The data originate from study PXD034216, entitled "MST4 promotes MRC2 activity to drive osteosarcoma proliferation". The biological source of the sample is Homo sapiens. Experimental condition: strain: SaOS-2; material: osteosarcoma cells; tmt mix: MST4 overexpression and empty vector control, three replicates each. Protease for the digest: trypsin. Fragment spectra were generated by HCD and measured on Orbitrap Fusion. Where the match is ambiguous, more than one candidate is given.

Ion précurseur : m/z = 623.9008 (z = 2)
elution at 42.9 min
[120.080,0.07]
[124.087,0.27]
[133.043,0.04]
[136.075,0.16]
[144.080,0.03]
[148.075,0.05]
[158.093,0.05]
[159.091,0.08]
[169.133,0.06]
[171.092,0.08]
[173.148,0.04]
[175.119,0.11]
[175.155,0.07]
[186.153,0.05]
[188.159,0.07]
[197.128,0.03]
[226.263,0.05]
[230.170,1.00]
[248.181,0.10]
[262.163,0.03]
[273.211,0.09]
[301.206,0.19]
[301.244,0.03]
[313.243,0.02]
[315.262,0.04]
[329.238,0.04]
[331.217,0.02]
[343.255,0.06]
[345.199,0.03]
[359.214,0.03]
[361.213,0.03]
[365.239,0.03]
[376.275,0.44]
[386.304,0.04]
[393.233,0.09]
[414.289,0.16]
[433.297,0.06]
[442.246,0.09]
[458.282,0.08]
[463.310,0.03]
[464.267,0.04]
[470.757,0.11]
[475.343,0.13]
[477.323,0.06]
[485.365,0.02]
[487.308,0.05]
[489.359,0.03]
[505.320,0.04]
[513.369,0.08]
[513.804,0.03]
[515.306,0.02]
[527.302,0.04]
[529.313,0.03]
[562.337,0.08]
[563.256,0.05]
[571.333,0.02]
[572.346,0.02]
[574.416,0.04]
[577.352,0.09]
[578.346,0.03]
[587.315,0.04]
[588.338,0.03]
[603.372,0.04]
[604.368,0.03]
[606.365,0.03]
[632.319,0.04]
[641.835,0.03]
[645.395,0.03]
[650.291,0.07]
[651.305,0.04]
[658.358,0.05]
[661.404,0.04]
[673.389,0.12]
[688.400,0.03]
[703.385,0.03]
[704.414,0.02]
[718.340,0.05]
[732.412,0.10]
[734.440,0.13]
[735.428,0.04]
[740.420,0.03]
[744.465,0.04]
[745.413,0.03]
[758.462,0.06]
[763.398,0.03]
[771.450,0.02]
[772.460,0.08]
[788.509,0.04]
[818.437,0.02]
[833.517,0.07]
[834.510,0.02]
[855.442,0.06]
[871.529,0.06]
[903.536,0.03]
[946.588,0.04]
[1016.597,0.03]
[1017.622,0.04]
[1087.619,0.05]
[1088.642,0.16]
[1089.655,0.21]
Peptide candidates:
  (tmt)-ALVC(cam)VVK(tmt)	0.99
Modifications: a TMT 6/10/11-plex tag on the N-terminus, carbamidomethylation on C4 and a TMT 6/10/11-plex tag on K7; Theoretical neutral mass: 1245.7885 Da; Error: -1.1 ppm; Explained intensity: 39%; Bond coverage: 6 of 6; Taxon: Homo sapiens; Precursor neutral mass: 1245.787 Da
Fragment annotation: 133.043 = immonium C(cam) | 230.170 = intact tag | 273.211 = a1 | 301.206 = b1 | 359.214 = y4-NH3^2 | 376.275 = y1 | 414.289 = b2 | 475.343 = y2 | 485.365 = a3 | 513.369 = b3 | 574.416 = y3 | 645.395 = a4 | 673.389 = b4 | 734.440 = y4 | 744.465 = a5 | 772.460 = b5 | 833.517 = y5 | 871.529 = b6 | 946.588 = y6